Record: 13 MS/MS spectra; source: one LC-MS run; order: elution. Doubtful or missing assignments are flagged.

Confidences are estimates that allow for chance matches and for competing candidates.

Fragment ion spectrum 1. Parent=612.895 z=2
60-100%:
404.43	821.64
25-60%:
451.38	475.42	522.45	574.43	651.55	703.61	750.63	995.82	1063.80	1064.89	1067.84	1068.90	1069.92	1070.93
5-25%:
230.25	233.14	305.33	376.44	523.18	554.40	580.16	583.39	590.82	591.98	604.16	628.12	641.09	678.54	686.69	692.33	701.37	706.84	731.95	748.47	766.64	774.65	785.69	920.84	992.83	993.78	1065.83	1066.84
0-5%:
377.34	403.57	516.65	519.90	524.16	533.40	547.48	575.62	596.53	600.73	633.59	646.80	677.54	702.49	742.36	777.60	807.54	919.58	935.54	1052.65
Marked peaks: no assignments
Rank 1: unassigned

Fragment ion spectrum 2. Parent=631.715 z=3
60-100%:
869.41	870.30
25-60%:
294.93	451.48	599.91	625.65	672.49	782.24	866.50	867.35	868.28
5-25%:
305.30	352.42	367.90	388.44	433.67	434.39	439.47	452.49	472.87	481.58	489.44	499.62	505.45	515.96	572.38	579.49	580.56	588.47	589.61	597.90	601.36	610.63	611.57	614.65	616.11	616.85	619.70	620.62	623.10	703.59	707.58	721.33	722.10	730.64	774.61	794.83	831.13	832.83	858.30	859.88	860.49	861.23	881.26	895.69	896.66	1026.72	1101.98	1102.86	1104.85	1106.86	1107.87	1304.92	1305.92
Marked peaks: no assignments
Rank 1: unidentified

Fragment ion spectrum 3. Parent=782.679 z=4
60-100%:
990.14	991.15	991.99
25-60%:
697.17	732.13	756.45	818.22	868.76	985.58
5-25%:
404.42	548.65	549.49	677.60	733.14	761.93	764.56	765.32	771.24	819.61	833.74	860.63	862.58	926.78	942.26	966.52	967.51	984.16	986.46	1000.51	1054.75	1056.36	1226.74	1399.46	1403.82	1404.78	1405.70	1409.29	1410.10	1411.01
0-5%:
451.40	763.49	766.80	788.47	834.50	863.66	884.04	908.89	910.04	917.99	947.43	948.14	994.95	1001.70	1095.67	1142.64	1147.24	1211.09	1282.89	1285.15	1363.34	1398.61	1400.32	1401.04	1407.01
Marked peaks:
862.58: y8
732.13: y11++
868.76: y13++
761.93: y15+++
818.22: y17+++
404.42: b1
548.65: b3
677.60: b4
697.17: b8++
833.74: b10++
985.58: b20+++
756.45: b13+++ or b5-H2O
863.66: y8 isotope
Rank 1: [TMTpro]-VGSEPAK[TMTpro]DC[Carbamidomethyl]LPAK[TMTpro]PSEATSDR - 95%

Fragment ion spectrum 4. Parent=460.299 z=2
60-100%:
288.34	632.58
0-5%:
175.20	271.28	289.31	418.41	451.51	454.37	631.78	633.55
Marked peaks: no assignments
Rank 1: not identified

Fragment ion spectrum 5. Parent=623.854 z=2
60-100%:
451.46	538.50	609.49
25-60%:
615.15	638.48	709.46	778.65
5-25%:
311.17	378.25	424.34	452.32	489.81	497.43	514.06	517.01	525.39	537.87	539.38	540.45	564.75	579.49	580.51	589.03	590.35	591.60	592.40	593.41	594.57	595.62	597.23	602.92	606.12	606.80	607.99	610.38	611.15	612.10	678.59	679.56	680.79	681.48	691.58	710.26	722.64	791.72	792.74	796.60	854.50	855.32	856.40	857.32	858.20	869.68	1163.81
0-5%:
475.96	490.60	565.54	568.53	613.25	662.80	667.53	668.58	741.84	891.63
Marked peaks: no assignments
Rank 1: not identified

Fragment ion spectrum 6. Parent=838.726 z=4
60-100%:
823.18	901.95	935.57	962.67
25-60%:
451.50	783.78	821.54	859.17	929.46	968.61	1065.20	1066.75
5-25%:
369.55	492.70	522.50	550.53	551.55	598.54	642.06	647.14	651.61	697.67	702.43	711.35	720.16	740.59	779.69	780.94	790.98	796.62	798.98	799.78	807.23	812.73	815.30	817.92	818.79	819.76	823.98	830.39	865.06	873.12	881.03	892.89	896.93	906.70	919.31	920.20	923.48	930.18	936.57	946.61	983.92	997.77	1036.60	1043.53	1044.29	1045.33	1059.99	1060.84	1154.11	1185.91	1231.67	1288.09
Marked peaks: no assignments
Rank 1: none found

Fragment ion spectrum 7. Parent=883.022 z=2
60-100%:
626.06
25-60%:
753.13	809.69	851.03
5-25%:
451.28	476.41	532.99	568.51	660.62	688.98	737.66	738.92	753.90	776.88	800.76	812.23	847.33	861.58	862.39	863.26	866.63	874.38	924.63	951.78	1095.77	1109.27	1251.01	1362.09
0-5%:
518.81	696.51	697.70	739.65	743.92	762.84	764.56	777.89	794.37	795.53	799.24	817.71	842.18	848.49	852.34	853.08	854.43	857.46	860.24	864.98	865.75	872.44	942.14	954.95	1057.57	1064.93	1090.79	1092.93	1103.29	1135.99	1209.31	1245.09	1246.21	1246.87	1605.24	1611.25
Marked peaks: no assignments
Rank 1: none found

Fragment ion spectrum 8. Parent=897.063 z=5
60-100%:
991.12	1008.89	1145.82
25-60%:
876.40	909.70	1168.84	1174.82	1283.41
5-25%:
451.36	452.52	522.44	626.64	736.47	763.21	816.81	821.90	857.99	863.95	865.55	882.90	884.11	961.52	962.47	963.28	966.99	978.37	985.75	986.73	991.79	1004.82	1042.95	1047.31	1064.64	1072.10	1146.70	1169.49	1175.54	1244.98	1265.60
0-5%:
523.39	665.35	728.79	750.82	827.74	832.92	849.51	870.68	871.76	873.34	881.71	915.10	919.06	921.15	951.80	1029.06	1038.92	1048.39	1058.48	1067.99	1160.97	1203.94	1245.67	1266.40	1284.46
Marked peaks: no assignments
Rank 1: no confident match

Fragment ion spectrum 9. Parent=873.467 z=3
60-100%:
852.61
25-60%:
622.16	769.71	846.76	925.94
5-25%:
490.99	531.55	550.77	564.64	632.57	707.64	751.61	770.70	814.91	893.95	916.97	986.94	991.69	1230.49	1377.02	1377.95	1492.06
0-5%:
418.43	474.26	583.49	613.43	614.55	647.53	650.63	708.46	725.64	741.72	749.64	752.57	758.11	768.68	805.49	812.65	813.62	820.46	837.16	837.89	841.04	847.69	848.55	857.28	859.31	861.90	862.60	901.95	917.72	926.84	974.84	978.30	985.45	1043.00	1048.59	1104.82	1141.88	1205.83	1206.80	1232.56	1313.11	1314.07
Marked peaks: no assignments
Rank 1: no confident match

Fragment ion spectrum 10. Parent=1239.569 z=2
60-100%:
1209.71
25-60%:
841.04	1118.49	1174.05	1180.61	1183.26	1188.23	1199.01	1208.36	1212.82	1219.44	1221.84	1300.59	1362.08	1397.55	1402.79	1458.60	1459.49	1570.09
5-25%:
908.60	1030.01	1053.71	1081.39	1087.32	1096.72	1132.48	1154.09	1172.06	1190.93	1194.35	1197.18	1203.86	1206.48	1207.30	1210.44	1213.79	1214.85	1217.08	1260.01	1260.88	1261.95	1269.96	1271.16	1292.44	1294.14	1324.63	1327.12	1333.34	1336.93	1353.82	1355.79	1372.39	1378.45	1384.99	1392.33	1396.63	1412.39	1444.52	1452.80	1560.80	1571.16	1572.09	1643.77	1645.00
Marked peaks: no assignments
Rank 1: no reliable match

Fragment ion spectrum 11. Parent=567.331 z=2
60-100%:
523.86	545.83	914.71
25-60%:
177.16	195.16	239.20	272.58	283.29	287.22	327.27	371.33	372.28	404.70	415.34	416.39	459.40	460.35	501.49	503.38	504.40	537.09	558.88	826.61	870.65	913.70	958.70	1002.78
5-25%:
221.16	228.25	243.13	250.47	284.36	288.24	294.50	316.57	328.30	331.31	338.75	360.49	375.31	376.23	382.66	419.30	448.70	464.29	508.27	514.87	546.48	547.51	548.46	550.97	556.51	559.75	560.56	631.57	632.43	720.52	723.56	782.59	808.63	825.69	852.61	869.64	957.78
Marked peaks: no assignments
Rank 1: unidentified

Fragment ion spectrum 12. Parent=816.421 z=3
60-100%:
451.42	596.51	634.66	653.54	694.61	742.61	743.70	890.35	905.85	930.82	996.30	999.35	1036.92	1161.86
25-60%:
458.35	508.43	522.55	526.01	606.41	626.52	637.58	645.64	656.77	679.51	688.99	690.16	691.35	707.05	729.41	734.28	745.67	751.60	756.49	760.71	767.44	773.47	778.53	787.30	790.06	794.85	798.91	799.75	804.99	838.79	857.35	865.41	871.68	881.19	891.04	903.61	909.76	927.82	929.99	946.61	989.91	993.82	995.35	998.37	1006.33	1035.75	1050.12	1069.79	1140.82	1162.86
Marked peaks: no assignments
Rank 1: unassigned

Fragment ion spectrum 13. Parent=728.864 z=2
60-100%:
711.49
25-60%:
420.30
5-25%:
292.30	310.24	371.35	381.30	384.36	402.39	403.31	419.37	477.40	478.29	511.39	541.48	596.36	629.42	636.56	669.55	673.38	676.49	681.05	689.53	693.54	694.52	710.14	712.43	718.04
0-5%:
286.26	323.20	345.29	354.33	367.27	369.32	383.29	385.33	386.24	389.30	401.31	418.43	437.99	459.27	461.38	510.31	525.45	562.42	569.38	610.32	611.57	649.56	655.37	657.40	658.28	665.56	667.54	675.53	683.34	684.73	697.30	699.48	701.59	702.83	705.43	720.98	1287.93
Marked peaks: no assignments
Rank 1: no peptide assigned

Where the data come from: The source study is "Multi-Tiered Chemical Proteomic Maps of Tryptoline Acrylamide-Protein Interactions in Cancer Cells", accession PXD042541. Source species: Homo sapiens. Sample conditions: strain: Ramos; material: cells. Proteins were cut into peptides with trypsin. The experiment used CID for fragmentation. Expect fragment mass errors of up to 0.5 m/z.